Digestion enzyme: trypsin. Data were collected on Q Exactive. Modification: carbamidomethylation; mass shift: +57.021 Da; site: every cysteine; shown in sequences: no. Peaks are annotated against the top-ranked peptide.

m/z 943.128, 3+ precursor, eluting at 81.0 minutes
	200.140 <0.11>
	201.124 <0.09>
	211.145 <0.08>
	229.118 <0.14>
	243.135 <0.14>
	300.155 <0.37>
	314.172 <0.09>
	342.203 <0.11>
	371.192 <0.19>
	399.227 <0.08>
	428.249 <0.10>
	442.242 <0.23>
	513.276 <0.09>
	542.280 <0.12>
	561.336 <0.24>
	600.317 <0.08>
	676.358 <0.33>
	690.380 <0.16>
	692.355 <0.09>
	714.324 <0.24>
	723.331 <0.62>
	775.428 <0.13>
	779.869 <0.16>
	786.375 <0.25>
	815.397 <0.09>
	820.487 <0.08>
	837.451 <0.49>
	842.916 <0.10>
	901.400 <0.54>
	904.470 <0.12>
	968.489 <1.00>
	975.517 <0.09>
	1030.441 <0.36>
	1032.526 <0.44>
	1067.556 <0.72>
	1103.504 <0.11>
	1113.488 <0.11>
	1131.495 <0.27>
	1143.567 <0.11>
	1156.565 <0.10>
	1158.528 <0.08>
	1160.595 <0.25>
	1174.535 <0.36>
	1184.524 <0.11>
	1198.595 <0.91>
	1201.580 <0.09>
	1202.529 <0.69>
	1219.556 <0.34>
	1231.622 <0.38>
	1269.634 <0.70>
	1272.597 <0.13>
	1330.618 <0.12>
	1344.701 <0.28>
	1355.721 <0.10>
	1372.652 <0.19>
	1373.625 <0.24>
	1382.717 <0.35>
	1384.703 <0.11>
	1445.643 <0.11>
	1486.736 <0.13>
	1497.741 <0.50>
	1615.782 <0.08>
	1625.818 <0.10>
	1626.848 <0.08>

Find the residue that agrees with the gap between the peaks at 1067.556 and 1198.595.
Observed 131.039, residue mass 131.040, matched to methionine (M).

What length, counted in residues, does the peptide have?
Its length is 26 residues.

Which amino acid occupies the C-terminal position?
R = arginine.

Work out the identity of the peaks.
200.140 [internal-AK]; 201.124 [internal-DL-CO]; 229.118 [internal-DL]; 300.155 [internal-DLA]; 428.249 [internal-AKDL]; 442.242 [b4]; 513.276 [b5]; 561.336 [y5]; 600.317 [b6]; 690.380 [y6]; 714.324 [b14-H2O++]; 723.331 [b14++]; 779.869 [b15++]; 786.375 [b8]; 815.397 [b16++]; 837.451 [y7]; 901.400 [b9]; 968.489 [y8]; 1030.441 [b10]; 1067.556 [y9]; 1103.504 [a11]; 1113.488 [b11-H2O]; 1131.495 [b11]; 1174.535 [a12]; 1198.595 [y10]; 1202.529 [b12]; 1269.634 [y11]; 1330.618 [b13]; 1382.717 [y12]; 1445.643 [b14]; 1497.741 [y13]; 1625.818 [y14]

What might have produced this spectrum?
ARVDASGEDETAKDLAMVMFETATLR
Reliability: 99%

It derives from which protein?
Histidine kinase/HSP90-like ATPase domain-containing protein (DPMN_005153, A0A9D4MS56), residues 699 to 724.

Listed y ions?
y5, y6, y7, y8, y9, y10, y11, y12, y13 and y14.

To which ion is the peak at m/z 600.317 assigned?
For m/z 600.317, the assignment is b6: the first 6 residues (ARVDAS), charge 1+.